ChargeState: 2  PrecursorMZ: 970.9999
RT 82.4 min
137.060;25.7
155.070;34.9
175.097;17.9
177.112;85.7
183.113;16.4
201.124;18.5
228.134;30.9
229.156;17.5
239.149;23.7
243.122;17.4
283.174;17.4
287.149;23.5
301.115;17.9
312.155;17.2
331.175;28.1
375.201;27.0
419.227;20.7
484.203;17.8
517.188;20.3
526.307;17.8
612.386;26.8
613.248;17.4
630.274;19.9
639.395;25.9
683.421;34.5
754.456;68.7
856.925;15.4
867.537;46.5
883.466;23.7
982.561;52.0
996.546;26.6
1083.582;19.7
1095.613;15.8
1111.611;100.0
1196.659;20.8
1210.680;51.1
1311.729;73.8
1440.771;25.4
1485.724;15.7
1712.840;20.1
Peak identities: 229.156 y2 +IP, 612.386 y5 +RLN, 683.421 y6 +A, 754.456 y7 +A, 867.537 y8 +I, 982.561 y9 +D, 1111.611 y10 +E, 1210.680 y11 +V, 1311.729 y12 +T, 1440.771 y13 +E, 201.124 b2 +IS, 630.274 b6, 1485.724 b14, 1712.840 b16 +LN, 856.925 b16^2, 183.113 b2-18, 312.155 b3-18, 484.203 b5-17, 613.248 b6-17, 228.134 internal LN, 301.115 internal EGN
Possible identities:
#1 ISEGNETVEDIAARLNIP (confidence 99%)
Modifications: none
Precursor mass error: +0.1 ppm
Matched intensity: 59%
Measured neutral mass: 1939.985 Da
Residues whose order the peaks leave open: I1-S2, E3-N5, L15-N16, I17-P18

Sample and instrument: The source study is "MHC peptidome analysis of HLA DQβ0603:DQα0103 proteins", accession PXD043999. Species sampled: Homo sapiens. Experimental condition: material: EBV-transformed B cell line, HLA-DQ peptidome. Protease digestion: not performed. Fragment spectra were generated by HCD and measured on Q Exactive.